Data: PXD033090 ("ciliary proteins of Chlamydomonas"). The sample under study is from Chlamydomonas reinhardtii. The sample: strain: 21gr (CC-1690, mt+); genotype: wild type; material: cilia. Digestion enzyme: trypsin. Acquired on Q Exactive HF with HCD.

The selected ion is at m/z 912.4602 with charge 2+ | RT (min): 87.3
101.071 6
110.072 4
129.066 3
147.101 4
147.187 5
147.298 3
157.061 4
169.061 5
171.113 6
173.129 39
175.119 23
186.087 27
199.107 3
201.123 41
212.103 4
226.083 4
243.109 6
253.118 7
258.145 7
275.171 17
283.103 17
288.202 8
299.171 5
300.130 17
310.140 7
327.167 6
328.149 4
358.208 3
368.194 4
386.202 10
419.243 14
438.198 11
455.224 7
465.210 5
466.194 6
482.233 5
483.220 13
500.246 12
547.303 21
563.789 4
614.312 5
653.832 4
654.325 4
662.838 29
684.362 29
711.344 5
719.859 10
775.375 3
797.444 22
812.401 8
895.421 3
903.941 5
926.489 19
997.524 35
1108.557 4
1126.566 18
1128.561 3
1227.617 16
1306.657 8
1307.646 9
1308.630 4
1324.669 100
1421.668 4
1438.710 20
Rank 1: SLGQNPTEAELHQMIR
Assignment confidence: almost certain
Calculated monoisotopic mass: 1822.8996 Da | Error: +3.4 ppm | Cleavages seen: 14 of 15 | Organism: Chlamydomonas reinhardtii | Measured neutral mass: 1822.906 Da
Ions assigned:
mz,ion
175.12,y1
288.20,y2
419.24,y3
547.30,y4
684.36,y5
797.44,y6
926.49,y7
997.52,y8
1126.57,y9
563.79,y9++
1227.62,y10
614.31,y10++
1324.67,y11
662.84,y11++
1438.71,y12
719.86,y12++
812.40,y14++
201.12,b2
258.15,b3
386.20,b4
500.25,b5
1108.56,y9-H2O
1306.66,y11-H2O
1307.65,y11-NH3
653.83,y11-H2O++
654.33,y11-NH3++
711.34,y12-NH3++
775.38,y13-NH3++
368.19,b4-H2O
482.23,b5-H2O
483.22,b5-NH3
173.13,a2
358.21,a4
903.94,prec-NH3++
171.11,internal LG
186.09,internal GQ
199.11,internal PT
212.10,internal NP
243.11,internal QN
299.17,internal LGQ
300.13,internal GQN
310.14,internal PTE-H2O
328.15,internal PTE
101.07,imm Q
110.07,imm H